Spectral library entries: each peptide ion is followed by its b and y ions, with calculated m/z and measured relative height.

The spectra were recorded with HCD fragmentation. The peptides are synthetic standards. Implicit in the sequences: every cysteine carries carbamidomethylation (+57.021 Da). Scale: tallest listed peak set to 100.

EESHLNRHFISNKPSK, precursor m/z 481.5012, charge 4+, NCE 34
147.113 / 23.00 (y1+)
166.102 / 14.00 (y3++)
230.150 / 1.00 (y4++)
234.145 / 42.99 (y2+)
259.092 / 4.00 (b2+)
330.687 / 3.00 (y6++)
331.198 / 100.00 (y3+)
443.246 / 4.00 (y11+++)
459.293 / 9.00 (y4+)
480.941 / 5.00 (y12+++)
502.239 / 10.00 (b8++)
526.627 / 11.00 (y13+++)
529.293 / 2.00 (y9++)
555.638 / 13.00 (y14+++)
573.336 / 6.00 (y5+)
575.773 / 8.00 (b9++)
592.964 / 10.00 (b15+++)
598.652 / 3.00 (y15+++)
632.315 / 3.00 (b10++)
660.367 / 29.00 (y6+)
664.365 / 5.00 (y11++)
675.831 / 3.00 (b11++)
720.907 / 8.00 (y12++)
732.853 / 5.00 (b12++)
773.452 / 5.00 (y7+)
866.411 / 2.00 (b7+)
920.520 / 1.00 (y8+)
1003.470 / 1.00 (b8+)

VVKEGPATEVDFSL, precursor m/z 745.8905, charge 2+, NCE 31
132.102 / 22.00 (y1+)
199.144 / 25.00 (b2+)
219.134 / 100.00 (y2+)
327.239 / 4.00 (b3+)
366.202 / 13.00 (y3+)
456.282 / 7.00 (b4+)
481.229 / 4.00 (y4+)
505.779 / 3.00 (b10++)
513.303 / 10.00 (b5+)
563.293 / 24.00 (b11++)
580.298 / 4.00 (y5+)
636.827 / 4.00 (b12++)
680.343 / 7.00 (b13++)
681.393 / 8.00 (b7+)
782.441 / 15.00 (b8+)
911.483 / 26.00 (b9+)
978.478 / 5.00 (y9+)
1010.552 / 18.99 (b10+)
1035.499 / 4.00 (y10+)
1125.579 / 62.01 (b11+)
1272.647 / 15.00 (b12+)
1292.637 / 15.00 (y12+)
1359.679 / 5.00 (b13+)

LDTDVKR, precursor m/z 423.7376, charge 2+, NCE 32
175.119 / 23.00 (y1+)
229.118 / 24.00 (b2+)
259.158 / 8.00 (y4++)
303.214 / 10.00 (y2+)
309.682 / 31.01 (y5++)
367.196 / 27.00 (y6++)
402.282 / 43.99 (y3+)
517.309 / 34.01 (y4+)
618.357 / 87.01 (y5+)
733.384 / 100.00 (y6+)

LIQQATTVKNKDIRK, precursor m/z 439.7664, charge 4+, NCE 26
147.113 / 4.00 (y1+)
208.653 / 16.00 (y3++)
227.175 / 60.01 (b2+)
266.166 / 8.00 (y4++)
330.214 / 8.00 (y5++)
355.234 / 8.00 (b3+)
367.896 / 4.00 (y9+++)
387.235 / 8.00 (y6++)
401.579 / 8.00 (y10+++)
416.298 / 32.01 (y3+)
425.258 / 16.00 (y11+++)
451.283 / 16.00 (y7++)
467.944 / 16.00 (y12+++)
483.293 / 8.00 (b4+)
500.817 / 16.00 (y8++)
510.630 / 100.00 (y13+++)
531.325 / 28.00 (y4+)
548.325 / 43.99 (y14+++)
551.341 / 36.01 (y9++)
554.330 / 4.00 (b5+)
601.864 / 32.01 (y10++)
637.383 / 36.01 (y11++)
701.412 / 28.00 (y12++)
765.442 / 4.00 (y13++)
773.463 / 4.00 (y6+)

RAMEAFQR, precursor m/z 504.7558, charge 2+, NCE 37
175.119 / 100.00 (y1+)
228.146 / 4.00 (b2+)
280.136 / 1.00 (b5++)
303.178 / 6.00 (y2+)
359.186 / 6.00 (b3+)
450.246 / 6.00 (y3+)
488.229 / 45.00 (b4+)
521.283 / 38.99 (y4+)
559.266 / 68.99 (b5+)
650.326 / 17.00 (y5+)
706.334 / 52.98 (b6+)
781.366 / 35.01 (y6+)
834.393 / 22.00 (b7+)
852.403 / 58.98 (y7+)

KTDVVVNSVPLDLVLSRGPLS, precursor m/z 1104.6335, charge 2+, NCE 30
345.177 / 8.00 (b3+)
444.245 / 16.00 (b4+)
529.309 / 4.00 (y5+)
543.314 / 30.00 (b5+)
616.341 / 11.00 (y6+)
642.382 / 28.00 (b6+)
729.425 / 13.00 (y7+)
740.424 / 4.00 (b14++)
756.425 / 12.00 (b7+)
828.494 / 7.00 (y8+)
843.457 / 14.00 (b8+)
918.533 / 6.00 (b17++)
941.578 / 21.00 (y9+)
942.525 / 42.99 (b9+)
1056.605 / 5.00 (y10+)
1266.742 / 100.00 (y12+)
1365.810 / 11.00 (y13+)
1452.842 / 11.00 (y14+)
1566.885 / 9.00 (y15+)

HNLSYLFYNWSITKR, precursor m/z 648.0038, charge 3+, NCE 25
175.119 / 14.28 (y1+)
252.109 / 42.85 (b2+)
395.732 / 28.56 (y6++)
404.262 / 28.56 (y3+)
438.224 / 14.28 (b7++)
452.754 / 28.56 (y7++)
517.346 / 28.56 (y4+)
534.285 / 42.85 (y8++)
604.378 / 100.00 (y5+)
607.819 / 28.56 (y9++)
615.289 / 42.85 (b5+)
728.373 / 85.69 (b6+)
789.409 / 28.56 (y12++)
790.457 / 57.13 (y6+)
845.951 / 42.85 (y13++)
875.441 / 85.69 (b7+)
902.973 / 57.13 (y14++)
904.500 / 71.44 (y7+)
1038.504 / 14.28 (b8+)
1067.563 / 28.56 (y8+)
1152.547 / 28.56 (b9+)

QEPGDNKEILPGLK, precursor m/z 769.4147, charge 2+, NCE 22
147.113 / 1.00 (y1+)
258.108 / 12.00 (b2+)
414.271 / 17.00 (y4+)
506.314 / 3.00 (y9++)
527.210 / 2.00 (b5+)
527.355 / 4.00 (y5+)
640.439 / 2.00 (y6+)
640.864 / 100.00 (y12++)
696.362 / 4.00 (b13++)
705.385 / 3.00 (y13++)
1011.620 / 4.00 (y9+)
1124.558 / 6.00 (b10+)
1280.721 / 15.00 (y12+)

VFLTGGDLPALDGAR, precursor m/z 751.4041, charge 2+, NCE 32
175.119 / 5.00 (y1+)
247.144 / 100.00 (b2+)
303.178 / 41.99 (y3+)
350.193 / 4.00 (y7++)
360.228 / 14.00 (b3+)
418.204 / 7.00 (y4+)
461.276 / 8.00 (b4+)
518.297 / 1.00 (b5+)
531.289 / 4.00 (y5+)
571.794 / 3.00 (y12++)
602.326 / 4.00 (y6+)
628.336 / 2.00 (y13++)
690.346 / 4.00 (b7+)
699.378 / 89.99 (y7+)
803.430 / 1.00 (b8+)
812.462 / 38.99 (y8+)
927.489 / 12.00 (y9+)
984.511 / 24.00 (y10+)
1041.532 / 72.02 (y11+)
1142.580 / 79.00 (y12+)
1255.664 / 25.00 (y13+)
1256.652 / 12.00 (b13+)

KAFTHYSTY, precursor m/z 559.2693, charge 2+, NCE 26
182.081 / 60.01 (y1+)
200.139 / 7.00 (b2+)
283.129 / 68.02 (y2+)
293.161 / 6.00 (b5++)
347.208 / 8.00 (b3+)
370.161 / 14.00 (y3+)
374.692 / 10.00 (b6++)
418.208 / 34.01 (b7++)
448.255 / 7.00 (b4+)
468.732 / 100.00 (b8++)
585.314 / 54.00 (b5+)
670.283 / 23.00 (y5+)
748.378 / 58.01 (b6+)
771.331 / 20.00 (y6+)
835.410 / 54.00 (b7+)
918.399 / 40.99 (y7+)
936.457 / 26.00 (b8+)

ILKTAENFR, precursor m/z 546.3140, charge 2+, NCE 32
175.119 / 4.00 (y1+)
227.175 / 12.00 (b2+)
322.187 / 2.00 (y2+)
355.270 / 2.00 (b3+)
433.230 / 60.99 (y7++)
436.230 / 7.00 (y3+)
456.318 / 6.00 (b4+)
489.772 / 18.99 (y8++)
565.273 / 9.00 (y4+)
636.310 / 34.01 (y5+)
737.358 / 100.00 (y6+)
865.453 / 60.01 (y7+)
978.537 / 7.00 (y8+)

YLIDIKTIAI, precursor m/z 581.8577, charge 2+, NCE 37
132.102 / 43.99 (y1+)
203.139 / 31.01 (y2+)
277.155 / 100.00 (b2+)
390.239 / 4.00 (b3+)
417.271 / 3.00 (y4+)
505.266 / 28.00 (b4+)
545.366 / 25.00 (y5+)
618.350 / 5.00 (b5+)
658.450 / 12.00 (y6+)
746.445 / 2.00 (b6+)
773.477 / 15.00 (y7+)
847.492 / 13.00 (b7+)
886.561 / 8.00 (y8+)